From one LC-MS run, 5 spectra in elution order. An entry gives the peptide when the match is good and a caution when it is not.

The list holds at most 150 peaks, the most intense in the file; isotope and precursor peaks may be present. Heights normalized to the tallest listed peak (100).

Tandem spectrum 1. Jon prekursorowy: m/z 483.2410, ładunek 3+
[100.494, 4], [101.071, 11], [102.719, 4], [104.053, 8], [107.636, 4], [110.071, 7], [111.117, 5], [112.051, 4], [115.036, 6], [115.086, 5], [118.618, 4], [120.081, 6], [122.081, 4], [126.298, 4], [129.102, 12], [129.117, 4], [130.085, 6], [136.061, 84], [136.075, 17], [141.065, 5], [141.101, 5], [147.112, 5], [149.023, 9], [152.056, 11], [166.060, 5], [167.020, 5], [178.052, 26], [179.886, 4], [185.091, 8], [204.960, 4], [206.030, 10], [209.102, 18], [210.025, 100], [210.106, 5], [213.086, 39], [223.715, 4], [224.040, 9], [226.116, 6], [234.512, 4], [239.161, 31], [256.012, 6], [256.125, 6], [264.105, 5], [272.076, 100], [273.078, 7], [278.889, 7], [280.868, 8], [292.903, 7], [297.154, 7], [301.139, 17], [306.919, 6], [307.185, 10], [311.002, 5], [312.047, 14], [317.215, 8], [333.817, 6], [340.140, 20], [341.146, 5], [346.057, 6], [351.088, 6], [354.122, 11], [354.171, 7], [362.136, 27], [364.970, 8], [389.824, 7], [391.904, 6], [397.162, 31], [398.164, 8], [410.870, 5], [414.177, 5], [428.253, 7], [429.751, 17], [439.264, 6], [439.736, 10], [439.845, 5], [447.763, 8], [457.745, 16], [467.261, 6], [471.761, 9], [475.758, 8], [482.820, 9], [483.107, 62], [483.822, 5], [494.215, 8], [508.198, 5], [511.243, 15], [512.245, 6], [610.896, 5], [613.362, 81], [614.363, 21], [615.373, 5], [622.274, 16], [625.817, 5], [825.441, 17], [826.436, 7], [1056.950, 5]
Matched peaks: 613.362 -> y6+ | 397.162 -> b4+ | 614.363 -> y6+ isotope | 340.140 -> b3+ | 209.102 -> b2+ | 825.441 -> y8+ | 622.274 -> b6+ | 129.102 -> y1-H2O+ | 101.071 -> Imm-Q | 307.185 -> y6++ | 317.215 -> y3+ | 104.053 -> Imm-M | 494.215 -> b5+ | 398.164 -> b4+ isotope | 110.071 -> Imm-H | 297.154 -> int(PAQ) | 467.261 -> int(PAQGL) | 130.085 -> y1-NH3+ | 147.112 -> y1+ | 414.177 -> int(MGPQ) | 210.106 -> b2+ isotope | 341.146 -> int(QPD)
Putative IDs:
1. AHMGPQPDPAQGLK as its M+1 isotope (0.99)
Mods: none
Chemical formula: C62H99N19O19S
Monoisotopic mass: 1445.7085 Da
Residues the ladder does not order: A1-H2, P7-D8, P9-Q11, G12-L13

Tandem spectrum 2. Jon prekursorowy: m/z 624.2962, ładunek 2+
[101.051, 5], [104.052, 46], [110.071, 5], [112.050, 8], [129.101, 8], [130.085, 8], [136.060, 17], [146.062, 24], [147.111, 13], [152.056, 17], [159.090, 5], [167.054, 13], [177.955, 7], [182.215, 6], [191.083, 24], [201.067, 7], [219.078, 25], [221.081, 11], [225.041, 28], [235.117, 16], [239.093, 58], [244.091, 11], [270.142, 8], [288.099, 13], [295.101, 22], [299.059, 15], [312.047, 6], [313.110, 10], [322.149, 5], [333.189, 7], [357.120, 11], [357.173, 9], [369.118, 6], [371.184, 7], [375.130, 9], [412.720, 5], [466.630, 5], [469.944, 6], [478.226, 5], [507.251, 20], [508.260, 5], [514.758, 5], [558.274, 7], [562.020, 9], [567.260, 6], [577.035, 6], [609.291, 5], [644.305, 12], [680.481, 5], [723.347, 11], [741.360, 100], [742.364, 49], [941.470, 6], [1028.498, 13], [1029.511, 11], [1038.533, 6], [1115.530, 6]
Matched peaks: 741.360 -> y6+ | 742.364 -> y6+ isotope | 104.052 -> Imm-M | 219.078 -> b2+ | 191.083 -> a2+ | 507.251 -> y4+ | 235.117 -> int(PH) | 147.111 -> y1+ | 1028.498 -> y9+ | 288.099 -> b3-H2O+ | 644.305 -> y5+ | 1029.511 -> y9+ isotope | 723.347 -> y6-H2O+ | 375.130 -> b4-H2O+ | 129.101 -> y1-H2O+ | 130.085 -> y1-NH3+ | 201.067 -> b2-H2O+ | 558.274 -> y10++ | 371.184 -> y6++ | 333.189 -> y2+ | 941.470 -> y8+ | 1115.530 -> y10+ | 159.090 -> Imm-W | 514.758 -> y9++ | 110.071 -> Imm-H | 322.149 -> int(PHS)
Putative IDs:
1. MSSSLPHSSWK as its M+1 isotope (0.99)
Mods: none
Chemical formula: C54H83N15O17S
Monoisotopic mass: 1245.5812 Da
Residues the ladder does not order: S4-L5

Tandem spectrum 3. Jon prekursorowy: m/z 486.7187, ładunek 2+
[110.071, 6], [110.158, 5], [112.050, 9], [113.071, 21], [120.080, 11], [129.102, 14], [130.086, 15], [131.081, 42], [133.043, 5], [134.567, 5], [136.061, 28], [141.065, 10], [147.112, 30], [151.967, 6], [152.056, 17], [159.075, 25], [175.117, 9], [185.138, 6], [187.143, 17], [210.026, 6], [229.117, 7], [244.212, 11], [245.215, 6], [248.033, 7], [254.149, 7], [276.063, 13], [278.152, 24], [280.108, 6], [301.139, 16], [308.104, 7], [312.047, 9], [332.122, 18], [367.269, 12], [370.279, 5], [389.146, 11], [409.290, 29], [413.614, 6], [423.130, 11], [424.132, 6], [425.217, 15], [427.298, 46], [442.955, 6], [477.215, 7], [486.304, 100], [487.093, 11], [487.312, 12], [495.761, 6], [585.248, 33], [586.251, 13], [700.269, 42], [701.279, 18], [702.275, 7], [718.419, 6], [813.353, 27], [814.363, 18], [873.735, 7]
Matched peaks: 700.269 -> y5+ | 131.081 -> a2+ | 585.248 -> y4+ | 147.112 -> y1+ | 813.353 -> y6+ | 159.075 -> b2+ | 278.152 -> y2+ | 814.363 -> y6+ isotope | 425.217 -> y3+ | 130.086 -> y1-NH3+ | 129.102 -> y1-H2O+ | 276.063 -> int(DC[Carbamidomethyl]) | 586.251 -> y4+ isotope | 389.146 -> int(LDC[Carbamidomethyl]) | 120.080 -> Imm-F | 423.130 -> int(DC[Carbamidomethyl]F) | 141.065 -> b2-H2O+ | 229.117 -> int(LD) | 254.149 -> b3-H2O+ | 477.215 -> p-H2O++ | 308.104 -> int(C[Carbamidomethyl]F) | 280.108 -> int(C[Carbamidomethyl]F-CO) | 424.132 -> int(DC[Carbamidomethyl]F) isotope | 133.043 -> Imm-C(cam)
Putative IDs:
1. GTLDC[Carbamidomethyl]FMK as its M+1 isotope (0.99)
Mods: carbamidomethylation on C5
Chemical formula: C41H66N10O13S2
Monoisotopic mass: 970.4252 Da
Residues the ladder does not order: G1-T2

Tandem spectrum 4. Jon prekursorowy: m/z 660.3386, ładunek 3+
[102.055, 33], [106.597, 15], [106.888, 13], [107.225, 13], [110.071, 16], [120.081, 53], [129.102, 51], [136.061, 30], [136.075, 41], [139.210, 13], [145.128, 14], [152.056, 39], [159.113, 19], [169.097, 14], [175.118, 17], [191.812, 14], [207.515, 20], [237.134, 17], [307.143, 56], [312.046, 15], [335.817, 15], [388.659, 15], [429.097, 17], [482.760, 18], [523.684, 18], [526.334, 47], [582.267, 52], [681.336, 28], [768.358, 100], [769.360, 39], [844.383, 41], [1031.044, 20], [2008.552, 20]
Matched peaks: 768.358 -> y6+ | 307.143 -> y2+ | 120.081 -> Imm-F | 582.267 -> y4+ | 129.102 -> y1-H2O+ | 526.334 -> b5+ | 769.360 -> y6+ isotope | 102.055 -> Imm-E | 681.336 -> y5+ | 169.097 -> b2-NH3+
Putative IDs:
1. KGQLVVDNNEISVFQC[Carbamidomethyl]K as its M+1 isotope (0.80)
2. KGQLVVDNN[Deamidated]EISVFQC[Carbamidomethyl]K (0.05)
Either deamidation, or the instrument picked a heavier isotope.

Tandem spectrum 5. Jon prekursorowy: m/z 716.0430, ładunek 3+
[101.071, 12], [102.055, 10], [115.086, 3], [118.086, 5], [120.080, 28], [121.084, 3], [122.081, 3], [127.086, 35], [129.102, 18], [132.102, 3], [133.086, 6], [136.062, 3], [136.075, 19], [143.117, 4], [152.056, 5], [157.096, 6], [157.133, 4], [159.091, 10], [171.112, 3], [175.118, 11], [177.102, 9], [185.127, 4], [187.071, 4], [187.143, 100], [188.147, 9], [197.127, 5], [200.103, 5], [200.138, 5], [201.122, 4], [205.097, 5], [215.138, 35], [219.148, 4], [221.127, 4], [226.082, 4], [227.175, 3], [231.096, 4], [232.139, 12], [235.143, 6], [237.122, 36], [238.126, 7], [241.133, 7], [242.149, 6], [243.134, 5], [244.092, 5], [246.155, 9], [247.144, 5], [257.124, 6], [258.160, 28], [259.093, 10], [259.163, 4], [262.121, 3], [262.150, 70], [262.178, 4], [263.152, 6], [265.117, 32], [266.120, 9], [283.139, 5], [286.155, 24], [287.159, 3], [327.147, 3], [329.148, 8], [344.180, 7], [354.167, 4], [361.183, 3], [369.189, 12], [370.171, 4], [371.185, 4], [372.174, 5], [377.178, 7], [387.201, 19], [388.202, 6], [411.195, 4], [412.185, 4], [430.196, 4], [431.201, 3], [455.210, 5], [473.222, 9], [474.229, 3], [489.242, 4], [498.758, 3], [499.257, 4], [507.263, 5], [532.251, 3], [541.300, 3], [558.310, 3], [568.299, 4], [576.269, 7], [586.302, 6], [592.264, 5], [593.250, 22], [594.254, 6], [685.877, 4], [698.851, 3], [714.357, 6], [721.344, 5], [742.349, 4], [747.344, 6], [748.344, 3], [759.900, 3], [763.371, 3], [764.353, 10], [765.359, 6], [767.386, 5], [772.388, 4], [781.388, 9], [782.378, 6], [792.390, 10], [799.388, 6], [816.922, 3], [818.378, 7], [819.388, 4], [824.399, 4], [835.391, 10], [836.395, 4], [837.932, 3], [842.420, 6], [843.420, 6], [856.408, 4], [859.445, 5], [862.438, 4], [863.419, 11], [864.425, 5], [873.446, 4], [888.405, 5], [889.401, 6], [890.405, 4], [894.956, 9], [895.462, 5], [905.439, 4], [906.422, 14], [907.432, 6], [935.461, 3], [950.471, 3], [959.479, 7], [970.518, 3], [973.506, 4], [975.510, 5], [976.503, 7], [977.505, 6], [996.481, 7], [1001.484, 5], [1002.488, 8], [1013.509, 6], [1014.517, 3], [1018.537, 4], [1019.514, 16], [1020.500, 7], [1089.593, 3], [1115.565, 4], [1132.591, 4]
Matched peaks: 187.143 -> a2+ | 215.138 -> b2+ | 101.071 -> Imm-Q | 175.118 -> y1+ | 102.055 -> Imm-E | 188.147 -> a2+ isotope | 246.155 -> y2+ | 473.222 -> b4+ | 344.180 -> b3+ | 586.302 -> b5+ | 843.420 -> b7+ isotope | 714.357 -> b6+ | 842.420 -> b7+ | 372.174 -> int(IEE) | 455.210 -> b4-H2O+ | 197.127 -> b2-H2O+ | 568.299 -> b5-H2O+ | 772.388 -> y7-NH3+ | 354.167 -> int(IEE-H2O) | 489.242 -> y4+ | 474.229 -> b4+ isotope | 970.518 -> b8+ | 558.310 -> a5+
Putative IDs:
1. TIEELQQKILC[Carbamidomethyl]TKAENAR as its M+1 isotope (0.65)

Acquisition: Taxon: Bos taurus. Global proteome profiling of spermatozoa from the Indian zebu cattle breed Sahiwal, aiming at a comprehensive catalogue of sperm proteins with sub-organellar and Gene Ontology annotation. Peptides were fractionated by high pH reversed-phase chromatography and analysed in duplicate; there are no comparison groups. Proteolysis: trypsin. The experiment used maXis as its mass spectrometer.